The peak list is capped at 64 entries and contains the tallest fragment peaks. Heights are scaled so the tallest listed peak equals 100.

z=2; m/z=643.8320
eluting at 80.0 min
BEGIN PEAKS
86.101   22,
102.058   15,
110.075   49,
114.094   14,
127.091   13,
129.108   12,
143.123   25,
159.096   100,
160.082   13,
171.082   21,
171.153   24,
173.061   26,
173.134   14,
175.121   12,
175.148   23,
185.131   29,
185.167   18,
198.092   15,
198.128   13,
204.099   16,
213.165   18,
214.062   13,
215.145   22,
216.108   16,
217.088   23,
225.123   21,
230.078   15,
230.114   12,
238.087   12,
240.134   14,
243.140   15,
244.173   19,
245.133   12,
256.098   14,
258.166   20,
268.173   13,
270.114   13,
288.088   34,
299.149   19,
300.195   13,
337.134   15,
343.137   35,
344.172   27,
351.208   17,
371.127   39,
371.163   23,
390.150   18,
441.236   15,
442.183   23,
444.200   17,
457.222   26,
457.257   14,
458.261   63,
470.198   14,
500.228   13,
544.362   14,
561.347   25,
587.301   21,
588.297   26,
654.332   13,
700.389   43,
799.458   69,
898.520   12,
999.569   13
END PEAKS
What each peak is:
y1 175.121
y3 458.261
y4 587.301
y5 700.389
y6 799.458
y7 898.520
y8 999.569
b2 173.061
b3 288.088
y2-NH3 344.172
y3-NH3 441.236
b4-H2O 371.127
b5-H2O 470.198
internal TVV 300.195
imm E 102.058
imm W 159.096
Best hit: DGDTVVIEPWR
Confidence in the match: confident, 99%
Mods: none | Formula: C57H87N15O19 | Monoisotopic mass: 1285.6303 Da | Matched intensity: 37% | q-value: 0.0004

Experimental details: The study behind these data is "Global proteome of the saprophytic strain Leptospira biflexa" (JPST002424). Sample conditions: organism: Leptospira biflexa; strain: serovar Patoc strain Patoc 1 (Paris); fraction: gel section 9. Protease used: trypsin. Instrument: Q Exactive.